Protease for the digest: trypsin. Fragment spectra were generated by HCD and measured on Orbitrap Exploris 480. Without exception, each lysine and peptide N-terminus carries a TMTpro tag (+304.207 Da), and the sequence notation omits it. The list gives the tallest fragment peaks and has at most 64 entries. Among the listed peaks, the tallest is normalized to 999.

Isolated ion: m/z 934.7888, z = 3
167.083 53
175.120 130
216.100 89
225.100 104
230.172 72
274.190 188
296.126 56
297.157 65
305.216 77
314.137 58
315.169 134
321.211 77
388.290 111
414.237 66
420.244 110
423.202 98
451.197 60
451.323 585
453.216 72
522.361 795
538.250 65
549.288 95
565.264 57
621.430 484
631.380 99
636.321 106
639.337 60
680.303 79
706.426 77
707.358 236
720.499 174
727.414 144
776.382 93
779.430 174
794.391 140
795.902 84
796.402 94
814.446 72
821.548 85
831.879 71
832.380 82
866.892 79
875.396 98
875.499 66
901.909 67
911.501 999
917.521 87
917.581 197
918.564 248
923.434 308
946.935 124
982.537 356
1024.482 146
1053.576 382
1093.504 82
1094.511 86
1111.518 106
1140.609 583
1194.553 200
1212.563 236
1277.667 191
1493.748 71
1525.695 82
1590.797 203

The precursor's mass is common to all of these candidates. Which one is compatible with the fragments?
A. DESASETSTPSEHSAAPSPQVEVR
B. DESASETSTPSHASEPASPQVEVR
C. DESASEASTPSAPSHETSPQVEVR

DESASETSTPSEHSAAPSPQVEVR, option A. The number of matched b and y ions is 25 for A, 17 for B and 10 for C.

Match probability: 0.99
Peaks accounted for:
175.12  y1
225.10  internal HS
274.19  y2
296.13  internal PSE-18
305.22  tag ion
314.14  internal PSE
420.24  b1
451.20  internal PSEH
549.29  b2
636.32  b3
639.34  y12(2+)
707.36  b4
727.41  y6
776.38  b5-18
794.39  b5
795.90  y15(2+)
796.40  y15(2+) 13C
814.45  y7
831.88  b13(2+)
832.38  b13(2+) 13C
875.40  b14(2+)
901.91  b15-18(2+)
911.50  y8
923.43  b6
982.54  y9
1024.48  b7
1053.58  y10
1093.50  b8-18
1094.51  b8-18 13C
1111.52  b8
1140.61  y11
1194.55  b9-18
1212.56  b9
1277.67  y12
1493.75  y14
1525.70  b12
1590.80  y15